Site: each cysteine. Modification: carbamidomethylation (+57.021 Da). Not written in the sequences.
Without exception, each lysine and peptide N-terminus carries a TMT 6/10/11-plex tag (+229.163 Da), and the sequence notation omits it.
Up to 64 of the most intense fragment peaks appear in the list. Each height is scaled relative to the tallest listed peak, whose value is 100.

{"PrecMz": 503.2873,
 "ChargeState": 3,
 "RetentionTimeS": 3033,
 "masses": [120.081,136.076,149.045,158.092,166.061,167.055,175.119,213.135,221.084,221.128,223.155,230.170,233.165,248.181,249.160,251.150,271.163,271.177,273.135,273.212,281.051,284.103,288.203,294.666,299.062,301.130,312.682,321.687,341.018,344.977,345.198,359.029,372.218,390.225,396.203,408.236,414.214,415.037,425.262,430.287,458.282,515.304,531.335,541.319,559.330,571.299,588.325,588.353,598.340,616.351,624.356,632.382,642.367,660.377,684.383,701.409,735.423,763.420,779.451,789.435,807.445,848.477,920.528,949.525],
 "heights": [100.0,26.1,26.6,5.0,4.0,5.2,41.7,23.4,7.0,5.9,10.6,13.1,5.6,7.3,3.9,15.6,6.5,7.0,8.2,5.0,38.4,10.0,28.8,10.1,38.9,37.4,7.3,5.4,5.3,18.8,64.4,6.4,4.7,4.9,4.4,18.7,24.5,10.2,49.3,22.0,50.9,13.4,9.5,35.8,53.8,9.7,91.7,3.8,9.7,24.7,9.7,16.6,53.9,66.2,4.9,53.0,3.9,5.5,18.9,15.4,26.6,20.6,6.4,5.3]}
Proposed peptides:
- DLTTFLYHLR (0.99)
Modified residues: only the fixed ones
Chemical formula: C68[13C]4H111N16[15N]O18
Calculated monoisotopic mass: 1506.8398 Da
Taxon: Rattus norvegicus
Annotated peaks: 175.119 y1 | 288.203 y2 | 425.262 y3 | 213.135 y3++ | 588.325 y4 | 294.666 y4++ | 701.409 y5 | 848.477 y6 | 949.525 y7 | 345.198 b1 | 458.282 b2 | 559.330 b3 | 660.377 b4 | 807.445 b5 | 920.528 b6 | 158.092 y1-NH3 | 271.177 y2-NH3 | 408.236 y3-NH3 | 571.299 y4-NH3 | 684.383 y5-NH3 | 541.319 b3-H2O | 642.367 b4-H2O | 789.435 b5-H2O | 430.287 a2 | 531.335 a3 | 632.382 a4 | 779.451 a5 | 223.155 int(HL-CO) | 251.150 int(HL) | 273.135 int(YH-CO) | 301.130 int(YH) | 414.214 int(LYH) | 120.081 Imm-F | 136.076 Imm-Y | 230.170 intact tag

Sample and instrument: The sample originates from Rattus norvegicus. The sample: material: whole brain. For digestion, trypsin was used. Spectra were acquired by HCD fragmentation; the instrument was Orbitrap Fusion.